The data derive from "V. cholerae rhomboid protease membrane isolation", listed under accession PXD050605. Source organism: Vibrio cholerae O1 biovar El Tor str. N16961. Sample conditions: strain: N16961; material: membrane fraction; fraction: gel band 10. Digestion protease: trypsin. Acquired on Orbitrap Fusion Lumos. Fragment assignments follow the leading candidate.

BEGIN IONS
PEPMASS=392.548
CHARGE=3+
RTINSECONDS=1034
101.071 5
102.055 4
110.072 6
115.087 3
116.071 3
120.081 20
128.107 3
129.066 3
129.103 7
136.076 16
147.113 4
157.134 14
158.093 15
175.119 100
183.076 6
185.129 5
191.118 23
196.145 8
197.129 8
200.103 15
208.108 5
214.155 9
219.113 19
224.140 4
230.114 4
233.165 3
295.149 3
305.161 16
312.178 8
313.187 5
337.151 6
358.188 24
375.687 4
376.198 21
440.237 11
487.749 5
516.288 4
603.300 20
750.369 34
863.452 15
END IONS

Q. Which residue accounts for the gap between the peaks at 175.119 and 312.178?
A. The interval measures 137.059 and matches histidine (H), residue mass 137.059.

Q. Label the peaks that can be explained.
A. 101.071 -> imm(Q); 110.072 -> imm(H); 120.081 -> imm(F); 136.076 -> imm(Y); 157.134 -> a2; 158.093 -> y1-NH3; 175.119 -> y1; 185.129 -> b2; 200.103 -> AQ internal; 295.149 -> y2-NH3; 312.178 -> y2; 313.187 -> b3; 375.687 -> y5²⁺; 440.237 -> y3; 487.749 -> y7-NH3²⁺; 603.300 -> y4; 750.369 -> y5; 863.452 -> y6

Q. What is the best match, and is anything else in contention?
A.
#1 LAQIFYQHR	very high

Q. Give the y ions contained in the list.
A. y1, y2, y3, y4, y5 and y6.